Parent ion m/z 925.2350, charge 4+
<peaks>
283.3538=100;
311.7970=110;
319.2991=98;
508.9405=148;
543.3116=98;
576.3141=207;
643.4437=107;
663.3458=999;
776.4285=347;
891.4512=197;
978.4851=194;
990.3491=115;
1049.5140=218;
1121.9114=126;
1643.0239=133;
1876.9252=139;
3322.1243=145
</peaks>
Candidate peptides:
  DIKVGDLANTIFGTEIEVKYTDLIASDISTNVSR (confidence 0.60)
Neutral mass: 3696.911 Da
Explained peaks:
- 663.3458: y6
- 776.4285: y7
- 1049.5140: y10
- 576.3141: y5
- 891.4512: y8
- 978.4851: y9

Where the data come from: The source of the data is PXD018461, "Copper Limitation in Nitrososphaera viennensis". The sample was taken from Nitrososphaera viennensis EN76. Recorded for this sample: strain: EN76; material: cells; treatment: copper limitation (TETA chelator); time: 13 days; extract: TRIzol protein extract. Proteins were proteolysed with trypsin. For these measurements the instrument was Q Exactive Plus. Multiply charged fragments may be listed at their singly charged m/z, since the data were charge-deconvoluted.